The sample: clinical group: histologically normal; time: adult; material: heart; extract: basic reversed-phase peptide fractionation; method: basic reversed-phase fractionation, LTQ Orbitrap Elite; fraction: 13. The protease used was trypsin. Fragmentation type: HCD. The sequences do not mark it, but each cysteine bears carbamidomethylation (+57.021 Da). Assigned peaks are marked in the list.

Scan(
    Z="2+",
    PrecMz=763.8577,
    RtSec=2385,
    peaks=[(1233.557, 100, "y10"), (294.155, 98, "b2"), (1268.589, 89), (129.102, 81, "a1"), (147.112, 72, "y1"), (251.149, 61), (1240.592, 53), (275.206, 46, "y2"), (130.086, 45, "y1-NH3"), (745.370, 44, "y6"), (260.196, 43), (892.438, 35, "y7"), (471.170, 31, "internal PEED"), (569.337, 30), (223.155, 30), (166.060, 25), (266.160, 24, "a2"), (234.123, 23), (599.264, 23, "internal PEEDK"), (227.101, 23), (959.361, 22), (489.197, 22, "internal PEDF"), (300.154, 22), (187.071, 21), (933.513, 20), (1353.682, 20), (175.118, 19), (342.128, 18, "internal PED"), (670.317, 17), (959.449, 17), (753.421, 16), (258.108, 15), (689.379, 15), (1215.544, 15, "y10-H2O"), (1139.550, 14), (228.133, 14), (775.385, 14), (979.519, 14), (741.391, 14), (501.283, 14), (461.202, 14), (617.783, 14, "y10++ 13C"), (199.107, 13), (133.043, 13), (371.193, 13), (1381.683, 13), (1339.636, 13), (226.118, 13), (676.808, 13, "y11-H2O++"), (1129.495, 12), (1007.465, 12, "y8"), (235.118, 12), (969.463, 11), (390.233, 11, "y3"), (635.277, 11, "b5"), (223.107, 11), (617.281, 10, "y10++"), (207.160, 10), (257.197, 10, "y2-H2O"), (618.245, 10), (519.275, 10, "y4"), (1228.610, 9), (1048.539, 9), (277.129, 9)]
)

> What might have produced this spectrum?
#1 [+43.0058]-LHPEDFPEEDKK (very high, 99%)

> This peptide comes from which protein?
NADH dehydrogenase [ubiquinone] 1 subunit C2 (NDUFC2, O95298), residues 95 to 106.

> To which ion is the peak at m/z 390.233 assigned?
The annotation at m/z 390.233 is y3, which stands for the last 3 residues (DKK), charge 1+.

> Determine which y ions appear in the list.
y1, y2, y3, y4, y6, y7, y8 and y10.